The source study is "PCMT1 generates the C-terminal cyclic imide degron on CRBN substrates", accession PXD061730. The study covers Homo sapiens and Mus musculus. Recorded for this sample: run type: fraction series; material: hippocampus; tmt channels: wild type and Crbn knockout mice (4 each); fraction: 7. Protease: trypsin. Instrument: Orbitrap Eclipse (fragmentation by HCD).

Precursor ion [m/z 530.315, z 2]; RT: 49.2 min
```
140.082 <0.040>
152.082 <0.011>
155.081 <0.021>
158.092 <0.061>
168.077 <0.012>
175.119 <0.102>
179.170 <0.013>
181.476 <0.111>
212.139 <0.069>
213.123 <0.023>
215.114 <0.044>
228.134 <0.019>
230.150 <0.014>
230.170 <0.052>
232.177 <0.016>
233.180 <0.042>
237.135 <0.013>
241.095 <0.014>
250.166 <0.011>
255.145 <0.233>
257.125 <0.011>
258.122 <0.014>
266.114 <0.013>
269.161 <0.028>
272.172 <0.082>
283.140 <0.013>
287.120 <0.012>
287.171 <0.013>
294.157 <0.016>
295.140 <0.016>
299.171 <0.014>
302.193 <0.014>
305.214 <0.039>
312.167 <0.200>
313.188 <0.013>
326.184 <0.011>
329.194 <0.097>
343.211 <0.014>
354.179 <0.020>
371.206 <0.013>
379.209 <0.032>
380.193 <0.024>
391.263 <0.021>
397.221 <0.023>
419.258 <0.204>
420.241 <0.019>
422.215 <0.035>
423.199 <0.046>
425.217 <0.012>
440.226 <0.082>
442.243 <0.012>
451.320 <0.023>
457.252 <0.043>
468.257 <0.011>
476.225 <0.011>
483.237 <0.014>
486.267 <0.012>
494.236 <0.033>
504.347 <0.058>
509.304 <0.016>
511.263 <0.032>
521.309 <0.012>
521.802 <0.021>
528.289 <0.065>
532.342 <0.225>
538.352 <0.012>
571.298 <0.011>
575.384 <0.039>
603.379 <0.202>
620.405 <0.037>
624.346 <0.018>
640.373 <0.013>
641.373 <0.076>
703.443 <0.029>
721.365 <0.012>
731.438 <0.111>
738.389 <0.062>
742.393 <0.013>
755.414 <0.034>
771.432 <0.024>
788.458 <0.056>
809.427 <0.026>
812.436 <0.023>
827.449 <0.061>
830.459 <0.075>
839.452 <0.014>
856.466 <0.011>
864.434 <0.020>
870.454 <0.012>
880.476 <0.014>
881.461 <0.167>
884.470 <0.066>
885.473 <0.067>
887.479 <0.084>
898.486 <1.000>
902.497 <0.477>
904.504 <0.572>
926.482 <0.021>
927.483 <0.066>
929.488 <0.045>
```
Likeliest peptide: [TMTpro]-NLAQGPR - 99%
Modified residues: a TMTpro tag on the N-terminus
Monoisotopic mass: 1058.6157 Da
Share of listed intensity explained: 35%
Bond coverage: 6 of 6
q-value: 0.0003
From protein: RING finger and CHY zinc finger domain-containing protein 1 (Rchy1, Q9CR50)
Observed mass: 1058.615 Da
Order taken from the database: none
Labelled peaks: 158.092 = y1-17 | 175.119 = y1 | 255.145 = y2-17 | 257.125 = AQG internal | 272.172 = y2 | 283.140 = QGP internal | 305.214 = whole tag | 312.167 = y3-17 | 313.188 = LAQ internal | 329.194 = y3 | 354.179 = AQGP internal | 391.263 = a1 | 419.258 = b1 | 440.226 = y4-17 | 457.252 = y4 | 504.347 = a2 | 511.263 = y5-17 | 521.309 = parent-18(2+) | 521.802 = parent-17(2+) | 528.289 = y5 | 532.342 = b2 | 575.384 = a3 | 603.379 = b3 | 624.346 = y6-17 | 641.373 = y6 | 703.443 = a4 | 731.438 = b4 | 771.432 = b5-17 | 788.458 = b5